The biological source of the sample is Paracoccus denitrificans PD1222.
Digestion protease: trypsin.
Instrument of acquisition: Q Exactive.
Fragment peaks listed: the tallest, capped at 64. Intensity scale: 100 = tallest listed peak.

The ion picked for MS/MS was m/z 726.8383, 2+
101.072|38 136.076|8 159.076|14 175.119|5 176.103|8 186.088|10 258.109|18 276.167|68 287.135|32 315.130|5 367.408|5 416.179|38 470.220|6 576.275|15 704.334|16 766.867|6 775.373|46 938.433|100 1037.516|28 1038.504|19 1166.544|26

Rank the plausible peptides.
TGQEVYAQNADTR
Confidence: confident

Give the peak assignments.
| m/z | ion |
|---|---|
| 938.433 | y8 |
| 276.167 | y2 |
| 775.373 | y7 |
| 101.072 | imm Q |
| 416.179 | b4 |
| 287.135 | b3 |
| 1166.544 | y10 |
| 258.109 | int. QE |
| 704.334 | y6 |
| 576.275 | y5 |
| 159.076 | b2 |
| 186.088 | int. GQ |
| 136.076 | imm Y |
| 315.130 | int. GQE |
| 175.119 | y1 |

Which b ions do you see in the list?
b2, b3 and b4.

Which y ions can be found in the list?
y1, y2, y5, y6, y7, y8 and y10.

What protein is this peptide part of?
Serine-type D-Ala-D-Ala carboxypeptidase (Pden_1757, A1B2W0), residues 50 to 62.

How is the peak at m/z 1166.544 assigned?
m/z 1166.544 is identified as y10, representing the last 10 residues (EVYAQNADTR), charge 1+.